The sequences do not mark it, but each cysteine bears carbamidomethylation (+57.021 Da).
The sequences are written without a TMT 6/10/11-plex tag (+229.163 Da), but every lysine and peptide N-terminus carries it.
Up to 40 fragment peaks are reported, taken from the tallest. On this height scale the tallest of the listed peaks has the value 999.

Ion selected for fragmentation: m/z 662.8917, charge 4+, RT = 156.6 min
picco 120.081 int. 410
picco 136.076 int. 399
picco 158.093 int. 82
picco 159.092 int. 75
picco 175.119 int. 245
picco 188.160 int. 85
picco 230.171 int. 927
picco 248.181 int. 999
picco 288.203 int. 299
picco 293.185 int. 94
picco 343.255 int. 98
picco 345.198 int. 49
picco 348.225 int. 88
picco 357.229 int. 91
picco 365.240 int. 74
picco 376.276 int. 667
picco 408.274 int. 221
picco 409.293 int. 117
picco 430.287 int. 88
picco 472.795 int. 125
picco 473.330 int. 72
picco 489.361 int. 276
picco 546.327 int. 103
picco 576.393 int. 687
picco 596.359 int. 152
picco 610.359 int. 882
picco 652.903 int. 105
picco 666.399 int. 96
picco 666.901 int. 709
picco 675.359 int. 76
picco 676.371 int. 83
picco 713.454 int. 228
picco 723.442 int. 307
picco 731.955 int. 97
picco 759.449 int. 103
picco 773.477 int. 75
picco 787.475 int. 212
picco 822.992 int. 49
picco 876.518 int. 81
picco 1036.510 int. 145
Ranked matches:
  IKDEFQLLQAQYHSLK, 99%
Elemental formula: C114[13C]12H201N26[15N]3O32; Mass error: +2.7 ppm; Intensity explained: 67%; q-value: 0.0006; Source protein: TLE family member 5 (TLE5, Q08117); Residues: 29-44
Fragment ions: y1+ +K (376.276); y2+ +L (489.361); y3+ +S (576.393); y4+ +H (713.454); y4++ (357.229); y5+ +Y (876.518); b1+ +I (343.255); b3++ +KD (408.274); b4++ +E (472.795); b5++ +F (546.327); b6++ +Q (610.359); b7++ +L (666.901); b8++ +L (723.442); b9++ +Q (787.475); b10++ +A (822.992); y4-H2O++ (348.225); imm(F) (120.081); imm(Y) (136.076); intact tag (230.171)

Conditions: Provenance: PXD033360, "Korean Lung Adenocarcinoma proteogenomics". The sample was taken from Homo sapiens. Proteogenomic study of lung adenocarcinoma in never-smokers lacking EGFR and ALK alterations, integrating genome, transcriptome and TMT-based proteome and phosphoproteome of tumors and adjacent normal tissue. Tumors were classified into proliferation, immune, angiogenesis and metabolism subgroups with distinct outcomes. Each run is one high-pH fraction of a TMT 10-plex set mixing several patients' samples. The sample was digested using trypsin. MS instrument: Q Exactive | fragmentation: HCD.